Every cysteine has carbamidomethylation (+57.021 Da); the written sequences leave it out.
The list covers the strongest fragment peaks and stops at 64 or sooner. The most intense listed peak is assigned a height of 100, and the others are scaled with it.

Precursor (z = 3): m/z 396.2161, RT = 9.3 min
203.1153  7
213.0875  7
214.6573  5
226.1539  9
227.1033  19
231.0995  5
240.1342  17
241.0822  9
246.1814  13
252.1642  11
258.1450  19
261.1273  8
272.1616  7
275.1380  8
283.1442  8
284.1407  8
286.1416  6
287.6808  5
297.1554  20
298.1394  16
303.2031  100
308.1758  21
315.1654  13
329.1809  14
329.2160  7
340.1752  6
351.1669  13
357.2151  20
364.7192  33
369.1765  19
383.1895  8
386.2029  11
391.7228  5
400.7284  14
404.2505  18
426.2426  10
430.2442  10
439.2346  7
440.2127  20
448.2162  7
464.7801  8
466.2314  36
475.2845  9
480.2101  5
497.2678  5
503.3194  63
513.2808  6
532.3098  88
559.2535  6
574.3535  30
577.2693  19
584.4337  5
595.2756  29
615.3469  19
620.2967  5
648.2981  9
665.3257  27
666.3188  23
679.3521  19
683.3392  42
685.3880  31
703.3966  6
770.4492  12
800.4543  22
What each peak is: y3 (303.2031); y4 (503.3194); b4-H2O (466.2314); y6-H2O (685.3880); y5 (574.3535); b5-H2O (595.2756); b6-H2O (666.3188); y7 (800.4543); K(lac)GV internal (357.2151); EK internal (258.1450); b3-H2O (369.1765); PE internal (227.1033); EK-H2O internal (240.1342); b5-H2O²⁺ (298.1394); AK(lac)G internal (329.1809); y7²⁺ (400.7284); y2 (246.1814); y4²⁺ (252.1642); KP internal (226.1539); b2-H2O (241.0822); y8²⁺ (464.7801); AK(lac) internal (272.1616); y6 (703.3966); y5²⁺ (287.6808); a2 (231.0995); y7-H2O²⁺ (391.7228)
Call: EEKPEAK(lac)GVK
Confidence: 75%
Neutral mass: 1185.626 Da

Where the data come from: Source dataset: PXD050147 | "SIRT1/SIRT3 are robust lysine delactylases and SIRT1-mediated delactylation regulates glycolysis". The sample derives from Homo sapiens. Recorded for this sample: strain: HepG2; material: cells; health: hepatoblastoma; genotype: SIRT1 knockout; extract: lysine lactylation peptide enrichment (pan anti-Kla). Digestion of the proteins employed trypsin. Measured on Q Exactive HF (HCD).